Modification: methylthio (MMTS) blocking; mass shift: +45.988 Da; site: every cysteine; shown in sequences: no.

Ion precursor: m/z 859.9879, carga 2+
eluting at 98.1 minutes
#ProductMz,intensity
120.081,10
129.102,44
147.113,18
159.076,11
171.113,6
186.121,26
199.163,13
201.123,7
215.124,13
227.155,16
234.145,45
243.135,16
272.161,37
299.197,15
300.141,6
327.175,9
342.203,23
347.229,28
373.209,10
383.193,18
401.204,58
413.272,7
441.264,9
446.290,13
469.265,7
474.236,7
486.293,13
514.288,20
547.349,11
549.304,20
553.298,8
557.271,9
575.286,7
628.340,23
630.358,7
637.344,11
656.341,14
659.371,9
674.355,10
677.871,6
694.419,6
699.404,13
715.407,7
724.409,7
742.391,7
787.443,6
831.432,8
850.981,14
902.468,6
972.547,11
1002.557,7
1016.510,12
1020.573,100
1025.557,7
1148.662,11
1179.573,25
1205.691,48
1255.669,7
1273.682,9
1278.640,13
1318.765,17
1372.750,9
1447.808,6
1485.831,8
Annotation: 1020.573 is y9, 401.204 is b4, 1205.691 is y11, 234.145 is y2, 129.102 is y1-H2O, 272.161 is b3, 347.229 is y3, 628.340 is b12-H2O++, 514.288 is b5, 147.113 is y1, 383.193 is b4-H2O, 1318.765 is y12, 243.135 is internal-LE, 850.981 is parent-H2O++, 486.293 is a5, 699.404 is b7, 1148.662 is y10, 637.344 is b12++, 159.076 is b2, 547.349 is y5, 120.081 is imm F, 674.355 is internal-PTQFTV, 373.209 is a4, 1372.750 is b13, 1273.682 is b12, 1485.831 is b14, 553.298 is b6-H2O, 1002.557 is y9-H2O, 575.286 is internal-PTQFT, 1255.669 is b12-H2O, 474.236 is internal-PTQF, 715.407 is y13-H2O++, 1025.557 is b10, 724.409 is y13++, 201.123 is internal-TV, 1447.808 is y13, 677.871 is b13-H2O++, 171.113 is internal-GL, 694.419 is y6
Best candidate: TGLELGKPTQFTVLSK
Assignment confidence: firm
Mods: none
Mass error: -0.1 ppm
Intensity explained: 70%
Bond coverage: 12 of 15
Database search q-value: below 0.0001
Protein: Filamin (Q90WF1)
Position in protein: 869-884
Taxon: Gallus gallus
Stretches of unproven order: T1-G2, P8-Q10

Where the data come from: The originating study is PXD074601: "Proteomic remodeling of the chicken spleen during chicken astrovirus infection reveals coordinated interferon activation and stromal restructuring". Organism(s): Gallus gallus. Experimental condition: strain: specific-pathogen-free White Leghorn; material: spleen; time: 4 days post-infection. The enzyme used for digestion was trypsin. Acquired on Q Exactive.